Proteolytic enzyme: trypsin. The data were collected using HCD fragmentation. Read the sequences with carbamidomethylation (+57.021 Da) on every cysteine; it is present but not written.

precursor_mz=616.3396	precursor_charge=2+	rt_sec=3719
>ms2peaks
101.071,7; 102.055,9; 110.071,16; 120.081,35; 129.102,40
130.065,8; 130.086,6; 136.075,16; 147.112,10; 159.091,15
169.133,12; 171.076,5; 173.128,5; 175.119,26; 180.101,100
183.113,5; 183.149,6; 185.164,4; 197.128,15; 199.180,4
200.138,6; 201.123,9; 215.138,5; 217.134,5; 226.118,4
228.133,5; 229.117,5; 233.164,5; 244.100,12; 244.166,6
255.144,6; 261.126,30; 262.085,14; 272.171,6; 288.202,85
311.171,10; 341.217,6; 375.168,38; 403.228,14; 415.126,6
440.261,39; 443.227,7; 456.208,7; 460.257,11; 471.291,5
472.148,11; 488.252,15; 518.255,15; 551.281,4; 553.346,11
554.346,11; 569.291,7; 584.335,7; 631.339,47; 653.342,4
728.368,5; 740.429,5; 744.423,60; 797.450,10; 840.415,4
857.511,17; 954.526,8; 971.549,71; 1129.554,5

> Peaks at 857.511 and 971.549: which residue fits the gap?
The two peaks differ by 114.038; this matches asparagine (N), residue mass 114.043.

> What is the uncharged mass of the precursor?
1230.665 Da, obtained as 2 × (m/z − 1.00728).

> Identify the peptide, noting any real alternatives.
* LM[Oxidation]NLLIDDIR, probability 99%

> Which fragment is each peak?
ion	m/z
y1 +R	175.119
y2 +I	288.202
y3 +D	403.228
y4 +D	518.255
y5 +I	631.339
y6 +L	744.423
y7 +L	857.511
y8 +N	971.549
b2 +LM[Oxidation]	261.126
b3 +N	375.168
b4 +L	488.252
y8-NH3	954.526
y9-NH3++	551.281
b2-CH4SO	197.128
b3-CH4SO	311.171
a4	460.257
parent-CH4SO++	584.335
internal NL-CO	200.138
internal ID-CO	201.123
internal NL	228.133
internal ID	229.117
internal M[Oxidation]N	262.085
internal NLL	341.217

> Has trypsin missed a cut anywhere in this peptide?
None present.

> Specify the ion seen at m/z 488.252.
m/z 488.252 is labelled b4, which refers to the first 4 residues (LMNL), charge 1+.